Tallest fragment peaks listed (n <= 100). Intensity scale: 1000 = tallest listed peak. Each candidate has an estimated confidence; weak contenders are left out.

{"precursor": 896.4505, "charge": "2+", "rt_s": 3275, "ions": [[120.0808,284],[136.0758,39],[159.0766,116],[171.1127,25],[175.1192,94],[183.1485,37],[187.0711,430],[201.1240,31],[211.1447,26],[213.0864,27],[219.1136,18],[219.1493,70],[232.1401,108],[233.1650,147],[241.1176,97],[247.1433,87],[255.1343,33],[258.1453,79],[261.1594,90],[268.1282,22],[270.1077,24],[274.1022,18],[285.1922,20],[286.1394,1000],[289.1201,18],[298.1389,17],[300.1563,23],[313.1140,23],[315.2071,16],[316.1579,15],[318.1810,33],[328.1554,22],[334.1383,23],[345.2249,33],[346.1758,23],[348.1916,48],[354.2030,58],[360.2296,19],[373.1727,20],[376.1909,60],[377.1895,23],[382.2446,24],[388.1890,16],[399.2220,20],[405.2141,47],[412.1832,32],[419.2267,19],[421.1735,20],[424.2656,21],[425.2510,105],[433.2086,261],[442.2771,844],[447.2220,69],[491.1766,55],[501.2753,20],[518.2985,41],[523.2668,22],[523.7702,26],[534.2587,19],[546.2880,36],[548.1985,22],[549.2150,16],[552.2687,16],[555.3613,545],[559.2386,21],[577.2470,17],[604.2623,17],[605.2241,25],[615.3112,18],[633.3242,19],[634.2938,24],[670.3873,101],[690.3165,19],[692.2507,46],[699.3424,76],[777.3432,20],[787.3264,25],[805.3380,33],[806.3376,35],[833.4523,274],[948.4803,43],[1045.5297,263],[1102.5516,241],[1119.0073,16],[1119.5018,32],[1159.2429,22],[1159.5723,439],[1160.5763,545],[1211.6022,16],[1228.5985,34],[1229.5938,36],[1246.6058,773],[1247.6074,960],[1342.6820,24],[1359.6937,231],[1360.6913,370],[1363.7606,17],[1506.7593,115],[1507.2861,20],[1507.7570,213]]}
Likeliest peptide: DAVFLSGGPDYDIPLGR (prob. 99%)
Elemental formula: C81H122N20O26; Theoretical neutral mass: 1790.8839 Da; Share of listed intensity explained: 86%; Bonds covered: 15 of 16; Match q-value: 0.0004; Protein: Peroxidase (OLEA9_A080479, A0A8S0PG50); Organism: Olea europaea; Observed mass: 1790.886 Da; Residues whose order the peaks leave open: D1-A2
Peak annotations: 120.0808 [imm(F)], 136.0758 [imm(Y)], 159.0766 [a(2)], 171.1127 [int. AV], 175.1192 [y(1)], 183.1485 [int. IP-CO], 187.0711 [b(2)], 201.1240 [int. LS], 211.1447 [int. IP], 213.0864 [int. PD], 219.1493 [int. VF-CO], 232.1401 [y(2)], 233.1650 [int. FL-CO], 247.1433 [int. VF], 258.1453 [a(3)], 261.1594 [int. FL], 268.1282 [b(3)-H2O], 270.1077 [int. GPD], 286.1394 [b(3)], 318.1810 [int. AVF], 345.2249 [y(3)], 348.1916 [int. FLS], 360.2296 [int. VFL], 405.2141 [a(4)], 424.2656 [y(4)-H2O], 425.2510 [y(4)-NH3], 433.2086 [b(4)], 442.2771 [y(4)], 491.1766 [int. PDYD], 518.2985 [a(5)], 523.2668 [y(9)++], 523.7702 [y(9)++ 13C], 546.2880 [b(5)], 555.3613 [y(5)], 604.2623 [int. PDYDI], 615.3112 [b(6)-H2O], 633.3242 [b(6)], 670.3873 [y(6)], 833.4523 [y(7)], 948.4803 [y(8)], 1045.5297 [y(9)], 1102.5516 [y(10)], 1159.5723 [y(11)], 1160.5763 [y(11) 13C], 1228.5985 [y(12)-H2O], 1229.5938 [y(12)-H2O 13C], 1246.6058 [y(12)], 1247.6074 [y(12) 13C], 1359.6937 [y(13)], 1360.6913 [y(13) 13C], 1506.7593 [y(14)]

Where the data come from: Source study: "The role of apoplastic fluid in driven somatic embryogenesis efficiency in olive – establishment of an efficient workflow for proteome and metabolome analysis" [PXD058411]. The sample was obtained from Olea europaea subsp. europaea. Recorded for this sample: strain: cultivar Galega vulgar, embryogenic line; material: conditioned culture medium (secretome). The proteins underwent trypsin digestion. The experiment used Orbitrap Exploris 240 as its mass spectrometer.